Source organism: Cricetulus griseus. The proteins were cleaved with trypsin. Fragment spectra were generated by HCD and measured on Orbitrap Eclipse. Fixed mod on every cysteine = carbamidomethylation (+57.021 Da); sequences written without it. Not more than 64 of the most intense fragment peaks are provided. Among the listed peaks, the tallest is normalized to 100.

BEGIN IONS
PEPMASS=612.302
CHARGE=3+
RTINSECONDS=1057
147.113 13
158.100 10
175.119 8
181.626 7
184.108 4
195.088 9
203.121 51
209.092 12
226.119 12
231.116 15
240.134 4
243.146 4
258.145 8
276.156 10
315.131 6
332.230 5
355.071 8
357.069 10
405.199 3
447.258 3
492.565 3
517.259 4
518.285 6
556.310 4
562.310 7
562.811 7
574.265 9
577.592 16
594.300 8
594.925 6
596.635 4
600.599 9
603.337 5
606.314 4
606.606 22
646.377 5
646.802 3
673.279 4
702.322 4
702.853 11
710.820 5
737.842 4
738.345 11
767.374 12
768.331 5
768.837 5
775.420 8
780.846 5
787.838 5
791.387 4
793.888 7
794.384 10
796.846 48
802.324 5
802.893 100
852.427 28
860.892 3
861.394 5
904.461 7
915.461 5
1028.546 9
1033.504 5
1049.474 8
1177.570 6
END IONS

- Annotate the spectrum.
  147.113 [y1+ +K]; 332.230 [y3+ +GK]; 447.258 [y4+ +D]; 791.387 [y7+ +SQE]; 1049.474 [y9+ +EE]; 1177.570 [y10+ +K]; 702.853 [y12++ +NL]; 767.374 [y13++ +E]; 802.893 [y14++ +A]; 852.427 [y15++ +V]; 231.116 [b2+ +MV]; 915.461 [b8+]; 780.846 [b14++]; 793.888 [y14-H2O++]; 794.384 [y14-NH3++]; 203.121 [a2+]; 240.134 [internal KE-H2O]; 258.145 [internal KE]; 315.131 [internal AEN]

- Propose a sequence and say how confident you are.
  1. MVAENLKEESQEDGKK, 99%
Probably mixed in: NKGDEEEEEEKLEEK (3+, m/z 612.28): 243.146 [b2+]; 276.156 [y2+]; 405.199 [y3+]; 518.285 [y4+]; 646.377 [y5+]; 673.279 [b6+]; 775.420 [y6+]; 802.324 [b7+]; 904.461 [y7+]; 1033.504 [y8+]